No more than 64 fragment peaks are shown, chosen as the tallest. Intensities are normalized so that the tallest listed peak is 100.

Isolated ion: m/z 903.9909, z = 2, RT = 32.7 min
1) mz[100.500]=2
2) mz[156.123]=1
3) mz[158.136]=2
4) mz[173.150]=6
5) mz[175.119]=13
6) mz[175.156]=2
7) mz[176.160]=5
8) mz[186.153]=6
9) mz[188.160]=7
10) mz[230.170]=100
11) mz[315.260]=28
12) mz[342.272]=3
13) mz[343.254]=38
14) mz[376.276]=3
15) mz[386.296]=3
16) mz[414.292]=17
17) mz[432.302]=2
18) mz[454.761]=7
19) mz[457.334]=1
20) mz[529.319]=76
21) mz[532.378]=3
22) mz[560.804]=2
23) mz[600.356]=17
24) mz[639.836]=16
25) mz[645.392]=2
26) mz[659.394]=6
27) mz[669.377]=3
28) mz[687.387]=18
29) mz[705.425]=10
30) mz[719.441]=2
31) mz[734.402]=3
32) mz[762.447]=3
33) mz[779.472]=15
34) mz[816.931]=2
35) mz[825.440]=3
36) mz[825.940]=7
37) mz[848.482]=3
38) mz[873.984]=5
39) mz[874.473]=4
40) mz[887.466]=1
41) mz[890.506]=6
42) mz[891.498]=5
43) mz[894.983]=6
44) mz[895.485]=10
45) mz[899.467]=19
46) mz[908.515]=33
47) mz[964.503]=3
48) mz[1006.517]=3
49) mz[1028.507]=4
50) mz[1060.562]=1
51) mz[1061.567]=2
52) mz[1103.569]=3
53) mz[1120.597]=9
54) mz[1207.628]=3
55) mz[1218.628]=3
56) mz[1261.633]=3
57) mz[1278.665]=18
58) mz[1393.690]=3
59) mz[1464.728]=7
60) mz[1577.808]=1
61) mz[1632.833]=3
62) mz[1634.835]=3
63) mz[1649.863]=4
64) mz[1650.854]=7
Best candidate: (tmt)-IADASPDEGW(kyn)K(tmt)R - high
PTMs: a TMT 6/10/11-plex tag on the N-terminus, oxidation to kynurenine on W10 and a TMT 6/10/11-plex tag on K11
Monoisotopic mass: 1805.9678 Da
Error: -0.3 ppm
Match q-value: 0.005
Source protein: Titin (Ttn, A2ASS6)
Protein positions: 20328-20339
Taxon: Mus musculus
Order taken from the database: P6-D7, G9-W10
What each peak is:
230.170  whole tag
529.319  b3
343.254  b1
908.515  y5
315.260  a1
899.467  b7
687.387  b5
1278.665  y9
414.292  b2
600.356  b4
639.836  y9^2+
779.472  y4
175.119  y1
705.425  y3-17
895.485  prec-17^2+
1120.597  y7
1464.728  y11
890.506  y5-18
894.983  prec-18^2+
659.394  a5
1028.507  b8
1103.569  y7-17
532.378  y2
386.296  a2
1207.628  y8
1393.690  y10
734.402  internal EGW(kyn)K(tmt)
669.377  b5-18
1261.633  y9-17
762.447  y4-17
1006.517  y6-17
816.931  b11^2+
560.804  y7^2+

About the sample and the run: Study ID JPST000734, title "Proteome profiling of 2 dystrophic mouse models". Source organism: Mus musculus. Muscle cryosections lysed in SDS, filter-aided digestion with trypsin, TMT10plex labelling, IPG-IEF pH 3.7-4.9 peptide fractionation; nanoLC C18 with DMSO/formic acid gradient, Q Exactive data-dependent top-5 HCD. The sample: strain: C57BL/6 background; material: tibialis anterior muscle; health: mixed: healthy and Duchenne muscular dystrophy models; time: 16 weeks of age; multiplexed genotypes: wild type, mdx, mdx52 (3 mice each); fraction: IEF fraction 49. Protein digestion was performed with trypsin. Acquired on Q Exactive with HCD.